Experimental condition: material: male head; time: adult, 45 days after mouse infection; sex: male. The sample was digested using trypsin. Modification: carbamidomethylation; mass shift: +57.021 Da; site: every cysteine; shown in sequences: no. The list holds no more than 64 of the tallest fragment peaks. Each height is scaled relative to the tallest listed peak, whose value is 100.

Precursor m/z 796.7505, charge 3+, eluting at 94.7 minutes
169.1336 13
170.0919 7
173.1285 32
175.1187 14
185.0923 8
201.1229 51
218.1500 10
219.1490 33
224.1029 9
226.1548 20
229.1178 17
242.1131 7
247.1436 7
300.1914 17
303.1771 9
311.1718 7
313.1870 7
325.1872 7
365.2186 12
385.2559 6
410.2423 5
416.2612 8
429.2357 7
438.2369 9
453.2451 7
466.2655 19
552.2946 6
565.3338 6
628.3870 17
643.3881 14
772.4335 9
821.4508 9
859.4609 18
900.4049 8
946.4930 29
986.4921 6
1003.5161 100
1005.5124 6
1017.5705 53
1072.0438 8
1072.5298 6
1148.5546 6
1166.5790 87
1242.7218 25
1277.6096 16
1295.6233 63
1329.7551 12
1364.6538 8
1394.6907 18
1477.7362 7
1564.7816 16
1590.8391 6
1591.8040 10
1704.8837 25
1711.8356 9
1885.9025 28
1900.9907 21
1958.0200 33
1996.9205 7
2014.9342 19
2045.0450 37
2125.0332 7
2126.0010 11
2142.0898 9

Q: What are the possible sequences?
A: VFPSGPVNCTSPKPVQQVTFAK
Certainty: confident, 99%

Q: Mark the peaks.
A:
| m/z | ion |
|---|---|
| 185.0923 | PS internal |
| 201.1229 | y2-NH3 |
| 218.1500 | y2 |
| 219.1490 | a2 |
| 224.1029 | PSG-H2O internal |
| 226.1548 | PK internal |
| 242.1131 | PSG internal |
| 247.1436 | b2 |
| 311.1718 | PVN internal |
| 313.1870 | SPK internal |
| 325.1872 | PVQ internal |
| 365.2186 | y3 |
| 410.2423 | SPKP internal |
| 438.2369 | PSGPV internal |
| 453.2451 | PVQQ internal |
| 466.2655 | y4 |
| 565.3338 | y5 |
| 821.4508 | y7 |
| 1003.5161 | b19-H2O++ |
| 1017.5705 | y9 |
| 1242.7218 | y11 |
| 1329.7551 | y12 |
| 1590.8391 | y14 |
| 1704.8837 | y15 |
| 1900.9907 | y17 |
| 1958.0200 | y18 |
| 2045.0450 | y19 |
| 2142.0898 | y20 |

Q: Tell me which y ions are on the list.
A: y2, y3, y4, y5, y7, y9, y11, y12, y14, y15, y17, y18, y19 and y20.

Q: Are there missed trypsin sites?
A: No site was missed.

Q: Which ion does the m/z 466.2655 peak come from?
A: What appears at m/z 466.2655 is y4, namely the last 4 residues (TFAK), charge 1+.